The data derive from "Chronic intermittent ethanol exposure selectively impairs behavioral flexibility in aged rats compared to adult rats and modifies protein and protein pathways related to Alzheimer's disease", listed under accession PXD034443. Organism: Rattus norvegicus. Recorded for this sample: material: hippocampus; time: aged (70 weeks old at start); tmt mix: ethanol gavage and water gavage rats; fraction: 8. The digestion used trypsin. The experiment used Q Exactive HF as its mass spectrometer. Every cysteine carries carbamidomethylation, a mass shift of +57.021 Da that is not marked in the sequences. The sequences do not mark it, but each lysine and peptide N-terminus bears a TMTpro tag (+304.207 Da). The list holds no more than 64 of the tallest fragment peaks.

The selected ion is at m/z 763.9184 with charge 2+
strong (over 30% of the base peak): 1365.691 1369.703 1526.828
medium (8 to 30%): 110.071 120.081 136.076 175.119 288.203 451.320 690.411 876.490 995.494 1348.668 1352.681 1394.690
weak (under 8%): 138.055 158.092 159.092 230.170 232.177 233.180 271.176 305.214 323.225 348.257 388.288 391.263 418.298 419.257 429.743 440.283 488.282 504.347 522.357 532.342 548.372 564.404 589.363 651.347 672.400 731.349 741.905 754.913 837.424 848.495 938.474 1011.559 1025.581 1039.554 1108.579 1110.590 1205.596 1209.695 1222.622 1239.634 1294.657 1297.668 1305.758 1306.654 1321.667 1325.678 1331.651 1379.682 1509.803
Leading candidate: NLGTWYAELR (99%)
Elemental formula: C64[13C]7H108N16[15N]2O19
Precursor error: +0.6 ppm
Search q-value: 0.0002
Neutral mass: 1525.822 Da
Peak identities: 136.076 Y immonium | 158.092 y1-NH3+ | 159.092 W immonium | 175.119 y1+ | 271.176 y2-NH3+ | 288.203 y2+ | 305.214 intact tag | 391.263 a1+ | 419.257 b1+ | 488.282 y4+ | 504.347 a2+ | 532.342 b2+ | 589.363 b3+ | 651.347 y5+ | 672.400 b4-H2O+ | 690.411 b4+ | 754.913 prec-H2O++ | 837.424 y6+ | 848.495 a5+ | 876.490 b5+ | 938.474 y7+ | 995.494 y8+ | 1011.559 a6+ | 1039.554 b6+ | 1108.579 y9+ | 1110.590 b7+ | 1239.634 b8+ | 1526.828 prec+